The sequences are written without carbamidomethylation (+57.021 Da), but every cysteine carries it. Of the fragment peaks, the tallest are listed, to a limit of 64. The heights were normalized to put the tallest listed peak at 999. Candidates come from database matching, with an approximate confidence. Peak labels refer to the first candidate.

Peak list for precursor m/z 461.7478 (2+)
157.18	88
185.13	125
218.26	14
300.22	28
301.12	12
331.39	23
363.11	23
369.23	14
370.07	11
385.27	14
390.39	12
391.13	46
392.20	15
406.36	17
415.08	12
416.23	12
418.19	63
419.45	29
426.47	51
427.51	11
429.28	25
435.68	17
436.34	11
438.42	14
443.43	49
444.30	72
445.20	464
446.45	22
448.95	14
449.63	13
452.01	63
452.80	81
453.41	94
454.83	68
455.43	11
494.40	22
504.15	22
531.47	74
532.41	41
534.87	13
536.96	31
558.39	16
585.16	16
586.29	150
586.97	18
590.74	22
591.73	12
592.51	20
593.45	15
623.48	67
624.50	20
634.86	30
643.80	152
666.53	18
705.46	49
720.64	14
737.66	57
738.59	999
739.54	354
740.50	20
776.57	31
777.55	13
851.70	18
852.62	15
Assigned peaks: 157.18 = a2; 185.13 = b2; 300.22 = b3; 331.39 = y3; 426.47 = y7²⁺; 429.28 = b4; 452.80 = precursor-H2O²⁺; 494.40 = y4; 623.48 = y5; 624.50 = y5 M+1; 705.46 = b6; 738.59 = y6; 739.54 = y6 M+1; 776.57 = b7; 777.55 = b7 M+1
Ranking:
1) ALDEYLAK, probability 0.99
Modifications: none
Monoisotopic mass: 921.4807 Da
Precursor error: +0.3 ppm
Intensity explained: 50%
Bond coverage: 7 of 7
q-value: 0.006
Source protein: Dehydroascorbate reductase (SELMODRAFT_271409, D8S946)
Taxon: Selaginella moellendorffii

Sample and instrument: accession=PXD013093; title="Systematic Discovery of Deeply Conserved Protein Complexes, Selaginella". Origin (species): Selaginella moellendorffii. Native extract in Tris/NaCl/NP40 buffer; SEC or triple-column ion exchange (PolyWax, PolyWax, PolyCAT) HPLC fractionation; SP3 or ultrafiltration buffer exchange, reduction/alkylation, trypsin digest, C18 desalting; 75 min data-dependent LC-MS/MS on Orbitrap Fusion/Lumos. Sample details: run type: fraction series; material: green tissue; extract: native protein extract, size exclusion chromatography; fraction: SEC fraction 30. The digest was prepared with trypsin. The instrument in this experiment was Orbitrap Fusion Lumos. MS2 resolution: low (0.5 m/z tolerance).